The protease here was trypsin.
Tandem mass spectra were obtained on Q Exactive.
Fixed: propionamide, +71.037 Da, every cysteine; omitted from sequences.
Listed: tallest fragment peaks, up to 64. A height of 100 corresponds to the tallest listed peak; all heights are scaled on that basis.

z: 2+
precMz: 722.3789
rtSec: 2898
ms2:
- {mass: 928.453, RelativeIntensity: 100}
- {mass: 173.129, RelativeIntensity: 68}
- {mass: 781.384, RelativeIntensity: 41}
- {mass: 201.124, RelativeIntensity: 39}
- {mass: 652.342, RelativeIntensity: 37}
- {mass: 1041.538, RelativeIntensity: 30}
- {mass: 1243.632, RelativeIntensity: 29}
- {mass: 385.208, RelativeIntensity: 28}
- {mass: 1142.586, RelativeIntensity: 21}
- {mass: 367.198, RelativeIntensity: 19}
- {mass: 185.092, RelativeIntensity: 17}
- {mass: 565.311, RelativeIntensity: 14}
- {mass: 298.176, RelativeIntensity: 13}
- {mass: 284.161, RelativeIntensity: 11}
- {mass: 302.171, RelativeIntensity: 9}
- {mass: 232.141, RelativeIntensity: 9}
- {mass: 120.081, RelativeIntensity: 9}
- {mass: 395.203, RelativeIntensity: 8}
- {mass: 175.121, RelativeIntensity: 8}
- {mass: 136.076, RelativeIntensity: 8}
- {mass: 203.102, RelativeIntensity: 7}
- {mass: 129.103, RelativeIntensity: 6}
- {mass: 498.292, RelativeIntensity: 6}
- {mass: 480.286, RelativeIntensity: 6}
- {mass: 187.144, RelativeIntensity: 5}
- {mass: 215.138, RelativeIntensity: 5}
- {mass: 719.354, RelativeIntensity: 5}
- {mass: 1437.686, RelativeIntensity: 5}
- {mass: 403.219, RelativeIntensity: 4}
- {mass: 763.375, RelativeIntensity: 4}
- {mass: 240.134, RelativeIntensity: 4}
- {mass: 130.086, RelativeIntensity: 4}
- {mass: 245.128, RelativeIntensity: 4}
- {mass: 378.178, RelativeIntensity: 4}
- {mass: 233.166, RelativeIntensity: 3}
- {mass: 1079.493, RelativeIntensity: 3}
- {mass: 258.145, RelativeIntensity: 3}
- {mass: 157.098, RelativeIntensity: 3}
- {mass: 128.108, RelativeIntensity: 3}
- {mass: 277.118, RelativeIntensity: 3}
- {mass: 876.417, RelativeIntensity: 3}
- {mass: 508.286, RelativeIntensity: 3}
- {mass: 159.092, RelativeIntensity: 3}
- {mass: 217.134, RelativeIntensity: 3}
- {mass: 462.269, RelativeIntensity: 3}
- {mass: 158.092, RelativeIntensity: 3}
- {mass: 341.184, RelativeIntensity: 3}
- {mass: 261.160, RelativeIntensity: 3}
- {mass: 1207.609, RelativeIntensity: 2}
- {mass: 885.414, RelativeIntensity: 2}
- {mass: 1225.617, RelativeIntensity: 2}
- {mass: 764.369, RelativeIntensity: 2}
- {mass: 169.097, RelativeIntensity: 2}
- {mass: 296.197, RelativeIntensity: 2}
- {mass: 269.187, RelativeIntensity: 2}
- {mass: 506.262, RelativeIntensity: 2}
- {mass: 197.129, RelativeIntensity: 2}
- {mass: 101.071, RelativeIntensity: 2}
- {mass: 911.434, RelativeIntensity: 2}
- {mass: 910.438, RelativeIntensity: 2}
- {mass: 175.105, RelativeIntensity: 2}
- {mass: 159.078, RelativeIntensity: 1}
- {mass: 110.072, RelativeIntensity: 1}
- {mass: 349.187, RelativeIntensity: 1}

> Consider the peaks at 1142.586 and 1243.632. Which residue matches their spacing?
Difference 101.046, in line with threonine (T) (residue mass 101.048).

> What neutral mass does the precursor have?
The neutral mass is 1442.743 Da, from (m/z − 1.00728) × 2.

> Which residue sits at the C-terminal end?
R = arginine.

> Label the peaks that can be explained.
120.081: imm(F); 136.076: imm(Y); 158.092: y1-NH3; 173.129: a2; 175.121: y1; 185.092: int. TT-H2O; 187.144: int. IT-CO; 197.129: int. IT-H2O; 201.124: b2; 203.102: int. TT; 215.138: int. IT; 232.141: y2; 233.166: int. LF-CO; 240.134: int. SGL-H2O; 258.145: int. SGL; 261.160: int. LF; 277.118: int. FE; 284.161: b3-H2O; 302.171: b3; 378.178: y3-NH3; 385.208: b4-H2O; 395.203: y3; 403.219: b4; 498.292: b5-H2O; 508.286: y4; 565.311: y5; 652.342: y6; 763.375: y7-H2O; 781.384: y7; 910.438: y8-H2O; 911.434: y8-NH3; 928.453: y8; 1041.538: y9; 1142.586: y10; 1225.617: y11-H2O; 1243.632: y11

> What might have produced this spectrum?
SITTLFESGLYGR
Estimated confidence: 99%